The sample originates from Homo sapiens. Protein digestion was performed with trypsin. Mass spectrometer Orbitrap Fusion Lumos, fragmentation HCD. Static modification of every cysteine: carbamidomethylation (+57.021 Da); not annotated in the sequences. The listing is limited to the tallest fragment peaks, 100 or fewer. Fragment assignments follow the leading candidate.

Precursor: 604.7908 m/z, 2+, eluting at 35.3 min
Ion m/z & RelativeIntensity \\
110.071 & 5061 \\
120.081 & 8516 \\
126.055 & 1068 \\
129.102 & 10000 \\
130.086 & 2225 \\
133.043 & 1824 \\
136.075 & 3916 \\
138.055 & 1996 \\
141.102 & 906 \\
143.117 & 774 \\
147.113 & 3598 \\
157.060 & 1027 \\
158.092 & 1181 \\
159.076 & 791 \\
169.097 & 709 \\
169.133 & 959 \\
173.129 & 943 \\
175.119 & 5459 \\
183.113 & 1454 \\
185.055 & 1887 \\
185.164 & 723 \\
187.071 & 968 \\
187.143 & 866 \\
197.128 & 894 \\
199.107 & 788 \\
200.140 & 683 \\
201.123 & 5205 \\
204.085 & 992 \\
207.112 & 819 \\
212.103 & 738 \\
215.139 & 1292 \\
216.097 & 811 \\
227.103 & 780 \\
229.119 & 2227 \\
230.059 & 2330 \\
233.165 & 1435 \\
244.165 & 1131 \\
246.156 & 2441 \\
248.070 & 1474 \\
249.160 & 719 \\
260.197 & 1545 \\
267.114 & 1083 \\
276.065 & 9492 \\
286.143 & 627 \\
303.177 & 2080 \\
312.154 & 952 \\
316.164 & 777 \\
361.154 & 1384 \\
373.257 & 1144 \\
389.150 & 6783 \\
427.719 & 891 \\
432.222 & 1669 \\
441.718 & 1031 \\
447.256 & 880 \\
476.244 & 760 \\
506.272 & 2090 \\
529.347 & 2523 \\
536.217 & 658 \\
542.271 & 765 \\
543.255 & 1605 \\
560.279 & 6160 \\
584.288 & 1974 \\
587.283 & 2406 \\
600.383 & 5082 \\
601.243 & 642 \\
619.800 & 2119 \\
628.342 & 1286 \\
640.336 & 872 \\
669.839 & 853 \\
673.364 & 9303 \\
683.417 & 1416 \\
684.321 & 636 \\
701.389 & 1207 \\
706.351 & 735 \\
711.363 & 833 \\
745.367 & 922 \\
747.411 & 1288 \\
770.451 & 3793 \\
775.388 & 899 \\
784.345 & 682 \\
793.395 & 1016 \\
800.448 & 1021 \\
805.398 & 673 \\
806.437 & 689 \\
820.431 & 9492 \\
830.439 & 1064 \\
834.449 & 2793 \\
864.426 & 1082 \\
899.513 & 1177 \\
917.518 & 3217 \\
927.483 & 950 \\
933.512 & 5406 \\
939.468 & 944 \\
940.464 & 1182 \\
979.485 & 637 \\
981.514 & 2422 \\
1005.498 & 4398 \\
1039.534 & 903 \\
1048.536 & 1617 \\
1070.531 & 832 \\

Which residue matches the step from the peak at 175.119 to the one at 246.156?
Gap 71.037: alanine (A), residue mass 71.037.

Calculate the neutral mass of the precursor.
That works out to 1207.567 Da: (m/z − 1.00728) × 2.

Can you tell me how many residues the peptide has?
Residues: 10.

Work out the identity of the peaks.
175.119 (y1), 246.156 (y2), 303.177 (y3), 432.222 (y4), 560.279 (y5), 673.364 (y6), 820.431 (y7), 933.512 (y8), 1048.536 (y9), 276.065 (b2), 389.150 (b3), 536.217 (b4), 158.092 (y1-NH3), 542.271 (y5-H2O), 543.255 (y5-NH3), 133.043 (a1), 248.070 (a2), 361.154 (a3), 120.081 (immonium F)

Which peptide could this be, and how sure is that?
- CDLFIQEGAR (99%)